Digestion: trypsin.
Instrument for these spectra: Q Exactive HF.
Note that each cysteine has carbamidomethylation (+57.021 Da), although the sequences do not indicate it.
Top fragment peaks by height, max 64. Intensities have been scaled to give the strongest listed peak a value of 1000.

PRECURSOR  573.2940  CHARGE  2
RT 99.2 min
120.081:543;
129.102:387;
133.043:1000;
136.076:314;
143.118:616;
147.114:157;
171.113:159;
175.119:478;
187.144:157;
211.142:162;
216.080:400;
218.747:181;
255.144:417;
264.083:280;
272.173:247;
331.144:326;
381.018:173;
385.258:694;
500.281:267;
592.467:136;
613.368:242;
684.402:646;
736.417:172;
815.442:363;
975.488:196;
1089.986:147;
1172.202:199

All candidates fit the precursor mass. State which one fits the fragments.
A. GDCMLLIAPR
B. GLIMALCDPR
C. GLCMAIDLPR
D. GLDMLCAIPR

Choice C, GLCMAIDLPR. Compare the matched b and y ions: 2 for A, 4 for B, 10 for C and 5 for D.

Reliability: 0.99
Assignments:
- 133.043: immonium C(cam)
- 385.258: y3
- 684.402: y6
- 143.118: a2
- 175.119: y1
- 255.144: y2-NH3
- 815.442: y7
- 331.144: b3
- 500.281: y4
- 272.173: y2
- 613.368: y5
- 975.488: y8
- 171.113: b2